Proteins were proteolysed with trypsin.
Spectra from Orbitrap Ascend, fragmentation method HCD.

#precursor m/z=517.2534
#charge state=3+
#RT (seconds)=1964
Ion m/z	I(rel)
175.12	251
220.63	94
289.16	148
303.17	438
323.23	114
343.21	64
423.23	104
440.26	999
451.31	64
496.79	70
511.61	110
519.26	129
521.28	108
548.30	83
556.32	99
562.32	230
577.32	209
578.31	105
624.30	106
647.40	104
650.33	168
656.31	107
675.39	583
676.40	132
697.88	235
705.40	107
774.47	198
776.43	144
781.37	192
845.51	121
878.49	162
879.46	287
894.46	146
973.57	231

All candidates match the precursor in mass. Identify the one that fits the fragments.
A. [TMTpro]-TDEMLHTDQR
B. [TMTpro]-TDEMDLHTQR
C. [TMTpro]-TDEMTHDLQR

(A)
The b and y ions that match come to 9 for A, 6 for B and 6 for C.

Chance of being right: 0.99
Ion assignments: 175.12 -> y1 | 303.17 -> y2 | 519.26 -> y4 | 521.28 -> b2 | 624.30 -> b8++ | 650.33 -> b3 | 656.31 -> y5 | 781.37 -> b4 | 894.46 -> b5
Probable co-eluting peptide: [TMTpro]-EAGLVAQHPPAR [z=3] - 343.21 -> y3 | 562.32 -> b3 | 577.32 -> y5 | 774.47 -> b5 | 845.51 -> b6